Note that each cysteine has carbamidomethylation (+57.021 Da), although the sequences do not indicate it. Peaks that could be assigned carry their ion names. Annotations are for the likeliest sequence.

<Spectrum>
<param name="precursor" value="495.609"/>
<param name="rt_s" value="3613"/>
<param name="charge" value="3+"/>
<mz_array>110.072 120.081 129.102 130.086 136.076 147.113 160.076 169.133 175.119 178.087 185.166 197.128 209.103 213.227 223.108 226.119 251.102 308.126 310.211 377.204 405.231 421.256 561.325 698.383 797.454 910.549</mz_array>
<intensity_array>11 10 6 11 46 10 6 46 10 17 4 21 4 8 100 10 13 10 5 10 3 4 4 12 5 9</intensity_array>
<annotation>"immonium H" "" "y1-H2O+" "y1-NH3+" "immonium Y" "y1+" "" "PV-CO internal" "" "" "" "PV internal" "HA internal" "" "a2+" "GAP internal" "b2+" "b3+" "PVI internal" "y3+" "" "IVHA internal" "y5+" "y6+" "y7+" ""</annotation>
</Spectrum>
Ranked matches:
- SYGAPVIVHAITEK | secure
Chemical formula: C68H109N17O20; Theoretical neutral mass: 1483.8035 Da; Backbone bonds with an ion: 7 of 13; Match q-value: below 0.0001; Neutral mass: 1483.805 Da

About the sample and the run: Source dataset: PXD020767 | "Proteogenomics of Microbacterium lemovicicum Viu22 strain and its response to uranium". Organism(s): Microbacterium sp. LEw-1055. Sample conditions: strain: Viu22. Digestion was done with trypsin. MS used: Q Exactive HF.